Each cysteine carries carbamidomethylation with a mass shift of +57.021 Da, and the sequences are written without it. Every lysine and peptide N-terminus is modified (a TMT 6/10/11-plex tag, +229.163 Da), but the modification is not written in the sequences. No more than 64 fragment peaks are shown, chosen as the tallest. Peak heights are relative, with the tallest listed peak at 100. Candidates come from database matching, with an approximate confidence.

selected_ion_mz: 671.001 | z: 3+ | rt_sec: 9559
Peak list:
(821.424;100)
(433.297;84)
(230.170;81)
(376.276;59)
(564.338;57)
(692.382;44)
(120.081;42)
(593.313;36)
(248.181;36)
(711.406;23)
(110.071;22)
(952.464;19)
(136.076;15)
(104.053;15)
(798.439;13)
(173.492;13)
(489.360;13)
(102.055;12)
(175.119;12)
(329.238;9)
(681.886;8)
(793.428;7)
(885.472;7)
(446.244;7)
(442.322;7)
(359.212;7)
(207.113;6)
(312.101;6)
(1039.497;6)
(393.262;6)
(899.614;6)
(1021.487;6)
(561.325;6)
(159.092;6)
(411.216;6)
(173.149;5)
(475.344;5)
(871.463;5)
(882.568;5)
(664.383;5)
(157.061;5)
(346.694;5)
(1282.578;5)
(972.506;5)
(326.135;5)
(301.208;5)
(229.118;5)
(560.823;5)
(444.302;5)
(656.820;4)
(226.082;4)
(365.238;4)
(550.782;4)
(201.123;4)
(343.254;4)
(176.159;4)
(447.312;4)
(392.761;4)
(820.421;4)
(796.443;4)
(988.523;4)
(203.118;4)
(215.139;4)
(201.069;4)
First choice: ESFVEMSSSSFMGK
Conf.: confident, 99%
Modified residues: only the fixed ones
Calculated monoisotopic mass: 2009.9844 Da
Matched intensity: 70%
Backbone bonds with an ion: 13 of 13
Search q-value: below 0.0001
Neutral mass: 2009.981 Da
Order taken from the database: none
Matched peaks: 102.06 = imm(E), 104.05 = imm(M), 120.08 = imm(F), 201.12 = int VE-CO, 229.12 = int VE, 230.17 = whole tag, 359.21 = b1+, 376.28 = y1+, 433.30 = y2+, 446.24 = b2+, 564.34 = y3+, 593.31 = b3+, 664.38 = a4+, 692.38 = b4+, 711.41 = y4+, 793.43 = a5+, 798.44 = y5+, 821.42 = b5+, 885.47 = y6+, 952.46 = b6+, 972.51 = y7+, 1021.49 = b7-H2O+, 1039.50 = b7+, 1282.58 = b10-H2O+

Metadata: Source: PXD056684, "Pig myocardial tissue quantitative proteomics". Organism(s): Sus scrofa domesticus. Sample details: strain: Large White; material: myocardial tissue. Cleaved with trypsin. Mass spectrometer Orbitrap Fusion, fragmentation HCD.